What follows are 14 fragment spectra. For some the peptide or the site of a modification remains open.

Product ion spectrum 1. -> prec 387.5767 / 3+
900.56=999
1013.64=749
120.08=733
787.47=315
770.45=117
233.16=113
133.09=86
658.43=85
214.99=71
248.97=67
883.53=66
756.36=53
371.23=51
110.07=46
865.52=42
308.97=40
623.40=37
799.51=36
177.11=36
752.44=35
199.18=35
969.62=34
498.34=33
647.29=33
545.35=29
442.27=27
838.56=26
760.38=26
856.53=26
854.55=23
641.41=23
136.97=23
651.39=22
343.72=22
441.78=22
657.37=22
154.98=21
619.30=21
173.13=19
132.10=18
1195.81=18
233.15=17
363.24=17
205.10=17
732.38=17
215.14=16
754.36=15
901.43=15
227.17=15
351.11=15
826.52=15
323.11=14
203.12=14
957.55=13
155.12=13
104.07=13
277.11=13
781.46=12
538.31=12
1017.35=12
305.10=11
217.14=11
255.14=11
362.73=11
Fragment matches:
y1: 132.10
y2: 233.15
y5: 658.43
y6: 787.47
y7: 900.56
y8: 1013.64
y2-H2O: 215.14
y5-NH3: 641.41
y6-NH3: 770.45
y7-NH3: 883.53
y7-H2O²⁺: 441.78
y7-NH3²⁺: 442.27
a2: 233.16
int. LL-CO: 199.18
int. LL: 227.17
F immonium: 120.08
Best candidate: FLLERRLTL
Confidence in the match: 0.99
Molecular formula: C54H93N15O13 | Share of listed intensity explained: 73% | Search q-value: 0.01

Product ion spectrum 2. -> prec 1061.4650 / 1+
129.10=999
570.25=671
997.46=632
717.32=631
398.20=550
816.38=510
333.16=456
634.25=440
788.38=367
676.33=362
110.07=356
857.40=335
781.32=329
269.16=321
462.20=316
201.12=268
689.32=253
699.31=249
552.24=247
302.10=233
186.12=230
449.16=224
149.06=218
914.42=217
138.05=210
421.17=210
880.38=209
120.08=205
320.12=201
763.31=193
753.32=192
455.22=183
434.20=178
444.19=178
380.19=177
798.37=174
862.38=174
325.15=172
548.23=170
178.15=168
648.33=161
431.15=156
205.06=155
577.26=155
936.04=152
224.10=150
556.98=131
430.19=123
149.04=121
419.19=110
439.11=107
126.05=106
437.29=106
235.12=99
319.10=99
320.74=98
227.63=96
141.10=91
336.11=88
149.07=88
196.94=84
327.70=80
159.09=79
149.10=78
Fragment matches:
y7: 857.40
y8: 914.42
b2: 205.06
b3: 333.16
b4: 462.20
b6: 634.25
b7: 781.32
b8: 880.38
b3-CH4SO: 269.16
b4-CH4SO: 398.20
b4-H2O: 444.19
b5-CH4SO: 455.22
b6-CH4SO: 570.25
b7-CH4SO: 717.32
b7-H2O: 763.31
b8-CH4SO: 816.38
a4: 434.20
a7: 753.32
precursor-CH4SO: 997.46
int. EGD: 302.10
int. GDF: 320.12
int. GDFV: 419.19
int. KEGD: 430.19
int. EGDF: 449.16
F immonium: 120.08
Best candidate: M[+15.9949]GKEGDFVY
Confidence in the match: 0.99
Molecular formula: C47H68N10O16S | Share of listed intensity explained: 52% | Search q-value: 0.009

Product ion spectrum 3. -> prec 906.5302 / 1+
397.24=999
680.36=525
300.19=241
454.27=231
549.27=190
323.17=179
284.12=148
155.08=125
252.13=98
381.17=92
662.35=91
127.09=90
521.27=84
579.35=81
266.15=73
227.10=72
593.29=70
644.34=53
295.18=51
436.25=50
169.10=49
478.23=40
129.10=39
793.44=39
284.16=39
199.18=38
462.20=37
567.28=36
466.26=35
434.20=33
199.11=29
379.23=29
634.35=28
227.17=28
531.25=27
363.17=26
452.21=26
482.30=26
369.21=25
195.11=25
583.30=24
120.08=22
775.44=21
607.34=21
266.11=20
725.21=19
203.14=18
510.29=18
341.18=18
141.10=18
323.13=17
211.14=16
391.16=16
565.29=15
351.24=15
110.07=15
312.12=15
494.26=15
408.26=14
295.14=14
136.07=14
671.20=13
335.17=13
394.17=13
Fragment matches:
y2: 203.14
y3: 300.19
y4: 397.24
y5: 454.27
y6: 583.30
y7: 680.36
y8: 793.44
b2: 227.17
b5: 510.29
b6: 607.34
b8: 775.44
y4-H2O: 379.23
y6-H2O: 565.29
y7-H2O: 662.35
a2: 199.18
a5: 482.30
a6: 579.35
int. GP-CO: 127.09
int. PA-CO: 141.10
int. GP: 155.08
int. PA: 169.10
int. PP: 195.11
int. PE-CO: 199.11
int. LP: 211.14
int. PE: 227.10
int. GPP: 252.13
int. PEG-H2O: 266.11
int. PPA: 266.15
int. PEG: 284.12
int. GPPA: 323.17
int. PEGP: 381.17
int. PEGPP: 478.23
int. PEGPPA: 549.27
Best candidate: LLPEGPPAI
Confidence in the match: 0.99
Molecular formula: C43H71N9O12 | Share of listed intensity explained: 81% | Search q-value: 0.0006

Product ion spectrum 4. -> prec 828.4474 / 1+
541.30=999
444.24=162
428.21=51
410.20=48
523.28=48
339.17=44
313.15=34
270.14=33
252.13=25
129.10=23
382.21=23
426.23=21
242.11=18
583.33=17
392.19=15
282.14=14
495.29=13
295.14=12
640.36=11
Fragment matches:
y5: 444.24
y6: 541.30
y7: 640.36
y5-H2O: 426.23
y6-H2O: 523.28
int. PGS: 242.11
int. PPG: 252.13
int. PGSA: 313.15
int. PPGS: 339.17
int. PPGSA: 410.20
Best candidate: TSVPPGSAL
Confidence in the match: 0.90
Molecular formula: C36H61N9O13 | Share of listed intensity explained: 88% | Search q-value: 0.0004

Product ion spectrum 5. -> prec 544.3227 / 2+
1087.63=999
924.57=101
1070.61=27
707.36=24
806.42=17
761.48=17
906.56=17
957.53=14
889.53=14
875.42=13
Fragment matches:
b8: 906.56
y8-NH3: 957.53
b7-NH3: 761.48
b8-NH3: 889.53
precursor: 1087.63
Best candidate: LPRRALAQY
Confidence in the match: 0.60
Competing matches: something unlisted, 0.40

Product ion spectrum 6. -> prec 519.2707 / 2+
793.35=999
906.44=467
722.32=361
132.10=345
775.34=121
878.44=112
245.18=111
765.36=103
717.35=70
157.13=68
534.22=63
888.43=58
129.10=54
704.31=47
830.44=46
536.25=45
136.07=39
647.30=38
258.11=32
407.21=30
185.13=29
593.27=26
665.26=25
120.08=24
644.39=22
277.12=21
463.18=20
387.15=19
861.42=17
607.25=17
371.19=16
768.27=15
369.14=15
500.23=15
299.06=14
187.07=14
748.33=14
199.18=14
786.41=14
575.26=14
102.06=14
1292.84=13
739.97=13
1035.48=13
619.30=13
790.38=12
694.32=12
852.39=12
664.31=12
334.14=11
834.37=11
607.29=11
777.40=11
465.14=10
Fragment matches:
y1: 132.10
y2: 245.18
b3: 407.21
b4: 536.25
b5: 593.27
b6: 722.32
b7: 793.35
b8: 906.44
b5-H2O: 575.26
b6-H2O: 704.31
b7-H2O: 775.34
b8-H2O: 888.43
a6: 694.32
a7: 765.36
a8: 878.44
int. AL-CO: 157.13
int. AL: 185.13
int. EG: 187.07
int. GEA: 258.11
int. FE: 277.12
int. FEG: 334.14
int. GEAL: 371.19
int. EGEA: 387.15
int. FEGE: 463.18
E immonium: 102.06
F immonium: 120.08
Best candidate: KMFEGEALL
Confidence in the match: 0.99
Molecular formula: C47H76N10O14S | Share of listed intensity explained: 83% | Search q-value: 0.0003

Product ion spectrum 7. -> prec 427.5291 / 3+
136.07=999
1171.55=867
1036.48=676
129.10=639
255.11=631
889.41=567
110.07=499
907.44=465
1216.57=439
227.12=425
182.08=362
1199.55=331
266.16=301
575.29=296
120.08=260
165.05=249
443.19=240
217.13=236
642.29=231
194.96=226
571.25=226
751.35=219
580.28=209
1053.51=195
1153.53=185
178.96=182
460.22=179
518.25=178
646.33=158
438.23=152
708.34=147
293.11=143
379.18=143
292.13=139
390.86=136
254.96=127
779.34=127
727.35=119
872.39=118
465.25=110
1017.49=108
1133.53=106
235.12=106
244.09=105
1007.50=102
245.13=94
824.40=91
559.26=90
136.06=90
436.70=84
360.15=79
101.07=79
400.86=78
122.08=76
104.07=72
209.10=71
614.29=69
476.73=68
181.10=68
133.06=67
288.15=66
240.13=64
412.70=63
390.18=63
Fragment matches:
y1: 182.08
y3: 438.23
y4: 575.29
y4²⁺: 288.15
y5: 646.33
y7: 889.41
y8: 1036.48
y9: 1133.53
y2-H2O: 292.13
y2-NH3: 293.11
y6-NH3²⁺: 379.18
y7-NH3: 872.39
y7-NH3²⁺: 436.70
b2-CH4SO: 181.10
b4-CH4SO: 443.19
b5-CH4SO: 571.25
b6-CH4SO: 642.29
b7-CH4SO: 779.34
b8-CH4SO: 907.44
int. PFD: 360.15
int. QAHK: 465.25
Q immonium: 101.07
H immonium: 110.07
F immonium: 120.08
Y immonium: 136.07
Best candidate: M[+15.9949]PFDQAHKQY
Confidence in the match: 0.99
Molecular formula: C57H81N15O17S | Share of listed intensity explained: 45% | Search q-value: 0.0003

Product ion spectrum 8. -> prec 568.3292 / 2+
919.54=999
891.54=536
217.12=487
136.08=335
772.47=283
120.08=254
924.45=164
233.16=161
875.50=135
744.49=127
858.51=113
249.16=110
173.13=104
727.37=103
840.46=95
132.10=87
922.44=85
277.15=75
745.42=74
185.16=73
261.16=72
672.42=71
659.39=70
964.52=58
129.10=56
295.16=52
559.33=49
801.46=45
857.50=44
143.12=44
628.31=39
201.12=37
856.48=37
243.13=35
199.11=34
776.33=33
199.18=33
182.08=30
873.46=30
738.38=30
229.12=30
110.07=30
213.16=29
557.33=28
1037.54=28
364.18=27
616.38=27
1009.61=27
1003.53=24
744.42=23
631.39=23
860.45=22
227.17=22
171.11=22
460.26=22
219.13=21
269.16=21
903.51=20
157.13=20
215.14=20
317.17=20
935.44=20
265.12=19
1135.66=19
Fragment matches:
y2: 217.12
y3: 364.18
y7: 875.50
b2: 261.16
b5: 659.39
b6: 772.47
b7: 919.54
y2-H2O: 199.11
a2: 233.16
a5: 631.39
a7: 891.54
int. LI-CO: 199.18
int. EL-CO: 215.14
int. LI: 227.17
int. EL: 243.13
F immonium: 120.08
Best candidate: FLIRELFPT
Confidence in the match: 0.98
Molecular formula: C56H86N12O13 | Share of listed intensity explained: 54% | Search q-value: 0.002

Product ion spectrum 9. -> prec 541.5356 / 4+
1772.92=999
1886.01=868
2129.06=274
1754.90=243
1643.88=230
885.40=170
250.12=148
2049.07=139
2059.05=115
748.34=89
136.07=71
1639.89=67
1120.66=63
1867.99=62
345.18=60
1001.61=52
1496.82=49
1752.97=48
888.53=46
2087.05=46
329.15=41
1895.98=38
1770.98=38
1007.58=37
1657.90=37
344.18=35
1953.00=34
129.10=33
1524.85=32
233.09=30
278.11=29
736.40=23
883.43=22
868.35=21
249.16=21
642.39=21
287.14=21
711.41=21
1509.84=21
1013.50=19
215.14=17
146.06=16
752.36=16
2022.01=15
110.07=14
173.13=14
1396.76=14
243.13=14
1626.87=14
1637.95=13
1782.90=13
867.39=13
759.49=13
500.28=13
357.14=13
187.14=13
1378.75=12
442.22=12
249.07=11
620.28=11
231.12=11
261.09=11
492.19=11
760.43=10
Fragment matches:
y2: 249.07
y4: 492.19
y5: 620.28
y7: 748.34
y7³⁺: 250.12
y8: 885.40
y9: 1013.50
y13: 1496.82
y14: 1643.88
y15: 1772.92
y16: 1886.01
y17: 2049.07
b2: 278.11
y8-H2O: 867.39
y12-NH3: 1378.75
y14-NH3: 1626.87
y15-H2O: 1754.90
y16-H2O: 1867.99
b2-NH3: 261.09
int. IE-CO: 215.14
int. IE: 243.13
H immonium: 110.07
Y immonium: 136.07
Best candidate: NYIEFTRILKHGAKDKDD
Confidence in the match: 0.99
Molecular formula: C96H151N27O30 | Share of listed intensity explained: 69% | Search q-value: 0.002

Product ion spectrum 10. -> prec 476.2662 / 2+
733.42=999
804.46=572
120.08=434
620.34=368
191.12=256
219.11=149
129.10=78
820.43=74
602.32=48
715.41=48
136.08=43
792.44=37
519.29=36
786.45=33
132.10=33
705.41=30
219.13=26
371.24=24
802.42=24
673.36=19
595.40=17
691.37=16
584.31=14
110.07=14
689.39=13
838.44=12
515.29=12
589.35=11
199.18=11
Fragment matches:
y1: 132.10
y2: 219.13
y5: 519.29
y6: 620.34
y7: 733.42
y8: 804.46
b2: 219.11
b5: 589.35
b8: 820.43
y6-H2O: 602.32
y7-H2O: 715.41
y8-H2O: 786.45
b8-H2O: 802.42
a2: 191.12
a8: 792.44
int. LTR: 371.24
F immonium: 120.08
Best candidate: FALTRGSSL
Confidence in the match: 0.99
Molecular formula: C42H70N12O13 | Share of listed intensity explained: 92% | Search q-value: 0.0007

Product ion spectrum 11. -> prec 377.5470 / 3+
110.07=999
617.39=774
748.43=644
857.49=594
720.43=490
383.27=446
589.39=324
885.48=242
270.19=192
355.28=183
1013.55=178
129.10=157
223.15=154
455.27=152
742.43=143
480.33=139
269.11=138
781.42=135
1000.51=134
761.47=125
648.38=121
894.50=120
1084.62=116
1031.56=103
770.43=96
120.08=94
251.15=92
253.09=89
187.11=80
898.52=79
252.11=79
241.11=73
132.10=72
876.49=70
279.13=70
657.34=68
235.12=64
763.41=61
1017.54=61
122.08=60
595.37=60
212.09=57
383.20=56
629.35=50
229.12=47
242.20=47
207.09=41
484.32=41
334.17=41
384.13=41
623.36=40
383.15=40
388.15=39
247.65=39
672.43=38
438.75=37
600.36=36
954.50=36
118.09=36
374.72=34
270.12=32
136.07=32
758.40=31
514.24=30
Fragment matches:
y1: 132.10
y3: 383.20
y4: 514.24
b2: 270.19
b3: 383.27
b4: 480.33
b5: 617.39
b6: 748.43
b6²⁺: 374.72
b7: 885.48
y2-NH3: 229.12
b5-NH3: 600.36
a2: 242.20
a3: 355.28
a5: 589.39
a6: 720.43
a7: 857.49
int. PH: 235.12
int. HM-CO: 241.11
int. HN: 252.11
int. HM: 269.11
int. MHN: 383.15
H immonium: 110.07
Best candidate: RLLPHMHNI
Confidence in the match: 0.99
Molecular formula: C50H83N17O11S | Share of listed intensity explained: 64% | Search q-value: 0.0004

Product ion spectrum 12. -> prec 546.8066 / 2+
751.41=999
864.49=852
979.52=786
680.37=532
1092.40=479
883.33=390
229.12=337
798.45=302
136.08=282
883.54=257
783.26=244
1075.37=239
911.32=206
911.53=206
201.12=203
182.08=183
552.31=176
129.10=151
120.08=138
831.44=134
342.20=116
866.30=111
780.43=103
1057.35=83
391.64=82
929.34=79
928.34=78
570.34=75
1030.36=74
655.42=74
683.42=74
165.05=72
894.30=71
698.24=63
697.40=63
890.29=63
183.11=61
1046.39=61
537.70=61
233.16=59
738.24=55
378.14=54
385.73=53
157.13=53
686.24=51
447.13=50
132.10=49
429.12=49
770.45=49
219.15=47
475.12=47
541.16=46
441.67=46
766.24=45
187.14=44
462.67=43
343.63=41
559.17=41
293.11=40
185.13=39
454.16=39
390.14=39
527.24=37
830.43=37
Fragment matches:
y1: 182.08
y4: 552.31
y5: 680.37
y6: 751.41
y7: 864.49
y8: 979.52
b2: 229.12
b3: 342.20
b6: 697.40
b7: 798.45
b8: 911.53
b7-H2O: 780.43
a2: 201.12
a7: 770.45
a8: 883.54
int. LA-CO: 157.13
int. LA: 185.13
Y immonium: 136.08
Best candidate: LDLAQRTLY
Confidence in the match: 0.99
Molecular formula: C49H81N13O15 | Share of listed intensity explained: 57% | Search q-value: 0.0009

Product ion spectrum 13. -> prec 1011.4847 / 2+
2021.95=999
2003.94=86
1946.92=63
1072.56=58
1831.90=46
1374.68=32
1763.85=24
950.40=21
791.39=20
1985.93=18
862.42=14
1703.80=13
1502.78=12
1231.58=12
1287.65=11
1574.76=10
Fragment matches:
y7: 791.39
y8: 862.42
y10: 1072.56
y12: 1287.65
y13: 1374.68
y14: 1502.78
b9: 950.40
b12: 1231.58
b15: 1574.76
b16: 1703.80
b17: 1831.90
b18: 1946.92
precursor: 2021.95
Best candidate: [+42.0106]-SESSSKSSQPLASKQEKDG
Confidence in the match: 0.99
Molecular formula: C81H136N24O36 | Share of listed intensity explained: 91% | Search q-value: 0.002

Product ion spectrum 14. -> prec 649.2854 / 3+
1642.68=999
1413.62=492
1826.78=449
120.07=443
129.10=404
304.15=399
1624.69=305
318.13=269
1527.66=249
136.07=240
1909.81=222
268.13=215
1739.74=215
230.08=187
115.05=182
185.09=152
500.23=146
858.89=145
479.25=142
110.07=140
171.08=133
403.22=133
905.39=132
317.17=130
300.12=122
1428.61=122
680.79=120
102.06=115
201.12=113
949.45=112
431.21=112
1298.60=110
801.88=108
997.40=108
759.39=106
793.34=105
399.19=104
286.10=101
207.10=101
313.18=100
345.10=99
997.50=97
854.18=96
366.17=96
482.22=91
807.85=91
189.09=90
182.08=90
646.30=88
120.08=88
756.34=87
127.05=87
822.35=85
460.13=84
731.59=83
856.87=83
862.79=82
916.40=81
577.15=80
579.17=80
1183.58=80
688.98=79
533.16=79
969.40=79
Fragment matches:
y1: 120.07
y2: 207.10
y3: 304.15
y9: 949.45
y15²⁺: 858.89
y16²⁺: 916.40
b2: 115.05
b3: 230.08
b4: 345.10
b5: 460.13
b9: 997.40
b13: 1428.61
b14: 1527.66
b15: 1642.68
b16: 1739.74
b17: 1826.78
y1-H2O: 102.06
y2-H2O: 189.09
y5-H2O: 500.23
b15-H2O: 1624.69
int. PS: 185.09
int. LS: 201.12
int. DPS: 300.12
int. VDPS: 399.19
H immonium: 110.07
Best candidate: GGDDDWTHLSSKEVDPST
Confidence in the match: 0.99
Molecular formula: C81H120N22O34 | Share of listed intensity explained: 51% | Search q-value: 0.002

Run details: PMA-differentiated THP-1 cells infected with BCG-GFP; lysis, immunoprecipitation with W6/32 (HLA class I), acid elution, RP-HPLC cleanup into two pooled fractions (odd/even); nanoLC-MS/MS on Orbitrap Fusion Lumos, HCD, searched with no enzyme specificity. No protease step here; the peptides were measured undigested. Acquired on Orbitrap Fusion Lumos.